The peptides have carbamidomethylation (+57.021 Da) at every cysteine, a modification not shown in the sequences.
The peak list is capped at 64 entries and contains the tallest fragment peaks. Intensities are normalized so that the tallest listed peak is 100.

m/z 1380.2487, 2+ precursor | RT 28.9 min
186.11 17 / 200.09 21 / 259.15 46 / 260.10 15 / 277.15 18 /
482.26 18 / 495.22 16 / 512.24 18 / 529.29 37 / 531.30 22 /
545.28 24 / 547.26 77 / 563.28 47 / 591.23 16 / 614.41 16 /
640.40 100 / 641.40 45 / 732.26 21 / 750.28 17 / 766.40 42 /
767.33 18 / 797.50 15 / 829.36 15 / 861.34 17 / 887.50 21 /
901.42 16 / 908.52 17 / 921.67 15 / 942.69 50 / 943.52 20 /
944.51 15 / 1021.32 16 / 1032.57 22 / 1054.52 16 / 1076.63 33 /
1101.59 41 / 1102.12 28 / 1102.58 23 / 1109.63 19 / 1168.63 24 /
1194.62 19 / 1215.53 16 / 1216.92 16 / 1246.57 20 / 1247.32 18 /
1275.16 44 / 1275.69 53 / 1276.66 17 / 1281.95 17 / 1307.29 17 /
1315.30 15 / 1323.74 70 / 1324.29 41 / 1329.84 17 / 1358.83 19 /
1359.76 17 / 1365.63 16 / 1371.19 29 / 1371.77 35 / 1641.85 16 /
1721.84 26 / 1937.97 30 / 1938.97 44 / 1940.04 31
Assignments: 591.23 -> b6-NH3 | 901.42 -> b9-H2O | 942.69 -> y9 | 943.52 -> y9 iso1 | 1032.57 -> b10 | 1076.63 -> y20++ | 1101.59 -> b11-H2O | 1246.57 -> y23++ | 1275.16 -> y24++ | 1281.95 -> y12 | 1307.29 -> b25++ | 1323.74 -> y25++ | 1371.19 -> p-H2O++
Rank 1: IPGPNEPLTISETENPKPSGTQVLLK (very likely)
Explained intensity: 23% | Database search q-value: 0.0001 | Protein: Alcohol dehydrogenase GroES domain protein (Nmar_0523, A9A206) | Position in protein: 6-31 | Organism: Nitrosopumilus maritimus | Precursor neutral mass: 2758.483 Da

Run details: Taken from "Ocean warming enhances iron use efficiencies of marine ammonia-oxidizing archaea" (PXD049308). Sample source (organism): Nitrosopumilus maritimus SCM1. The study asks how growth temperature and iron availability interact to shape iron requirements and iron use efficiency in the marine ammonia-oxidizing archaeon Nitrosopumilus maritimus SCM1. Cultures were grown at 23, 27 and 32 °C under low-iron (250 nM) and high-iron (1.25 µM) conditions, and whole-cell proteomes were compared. Experimental condition: strain: SCM1; material: whole cells; medium: trace metal clean medium with 1 mM ammonia. Proteins were digested with trypsin. The instrument in this experiment was Orbitrap Fusion. Fragment m/z values are accurate only to about 0.5.